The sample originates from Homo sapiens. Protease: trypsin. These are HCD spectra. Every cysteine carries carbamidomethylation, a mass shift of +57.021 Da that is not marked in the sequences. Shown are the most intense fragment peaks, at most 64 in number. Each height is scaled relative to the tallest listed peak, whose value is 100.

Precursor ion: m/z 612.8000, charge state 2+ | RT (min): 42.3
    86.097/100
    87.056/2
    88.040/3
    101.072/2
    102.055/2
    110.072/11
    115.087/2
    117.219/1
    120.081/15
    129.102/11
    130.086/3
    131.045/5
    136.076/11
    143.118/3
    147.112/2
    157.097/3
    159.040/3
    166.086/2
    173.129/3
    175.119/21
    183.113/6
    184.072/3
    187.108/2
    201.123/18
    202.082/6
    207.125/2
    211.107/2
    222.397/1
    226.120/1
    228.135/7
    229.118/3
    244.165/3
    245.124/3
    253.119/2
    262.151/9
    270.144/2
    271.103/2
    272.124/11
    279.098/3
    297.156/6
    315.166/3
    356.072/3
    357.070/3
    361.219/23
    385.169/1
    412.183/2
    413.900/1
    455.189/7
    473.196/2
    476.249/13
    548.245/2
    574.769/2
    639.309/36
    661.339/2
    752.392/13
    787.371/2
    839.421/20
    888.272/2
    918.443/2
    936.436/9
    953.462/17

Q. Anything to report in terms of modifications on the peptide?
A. Yes, this peptide carries carbamylation on the N-terminus.

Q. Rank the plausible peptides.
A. (+43.01)-DINSLYDVSR
Chance of being right: 90%

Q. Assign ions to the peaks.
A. 86.097 (Imm-L/I), 87.056 (Imm-N), 88.040 (Imm-D), 131.045 (a1), 136.076 (Imm-Y), 159.040 (b1), 173.129 (int. SL-CO), 175.119 (y1), 183.113 (int. SL-H2O), 184.072 (int. NS-H2O), 187.108 (int. VS), 201.123 (int. SL), 202.082 (int. NS), 228.135 (int. IN), 245.124 (y2-NH3), 262.151 (y2), 272.124 (b2), 279.098 (int. YD), 297.156 (int. INS-H2O), 315.166 (int. INS), 361.219 (y3), 455.189 (b4-H2O), 473.196 (b4), 476.249 (y4), 639.309 (y5), 752.392 (y6), 839.421 (y7), 936.436 (y8-NH3), 953.462 (y8)

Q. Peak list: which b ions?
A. b1, b2 and b4.